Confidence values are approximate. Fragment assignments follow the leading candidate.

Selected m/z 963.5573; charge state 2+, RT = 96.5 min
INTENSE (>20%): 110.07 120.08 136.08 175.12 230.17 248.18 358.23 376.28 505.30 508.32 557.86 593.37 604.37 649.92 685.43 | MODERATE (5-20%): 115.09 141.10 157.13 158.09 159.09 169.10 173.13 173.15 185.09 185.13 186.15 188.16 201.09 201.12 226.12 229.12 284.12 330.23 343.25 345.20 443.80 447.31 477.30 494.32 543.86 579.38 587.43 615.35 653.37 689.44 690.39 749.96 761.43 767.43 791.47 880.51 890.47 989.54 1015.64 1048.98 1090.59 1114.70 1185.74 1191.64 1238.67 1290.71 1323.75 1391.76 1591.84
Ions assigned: 120.08 = immonium F | 136.08 = immonium Y | 230.17 = intact tag | 330.23 = a1 | 358.23 = b1 | 376.28 = y1 | 447.31 = y2 | 477.30 = a2 | 505.30 = b2 | 604.37 = b3 | 689.44 = y4 | 767.43 = b4 | 880.51 = b5
Plausible peptides:
- [TMT6plex]-QFVYLLEDLEAK[TMT6plex]: near certain, 99%
Calculated monoisotopic mass: 1925.0916 Da | Bonds covered: 8 of 11 | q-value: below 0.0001 | Measured neutral mass: 1925.100 Da | Order taken from the database: L6-D8, L9-E10

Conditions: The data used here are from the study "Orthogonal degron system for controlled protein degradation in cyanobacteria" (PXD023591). This one is from Synechococcus elongatus PCC 7942 = FACHB-805. Sample conditions: strain: PCC 7942; method: TMT labelling, nanoLC-MS/MS Q Exactive HF-X, HCD DDA; mixed conditions: uninduced, 2 h induced, 4 h induced degron system (3 replicates each). Digestion: trypsin.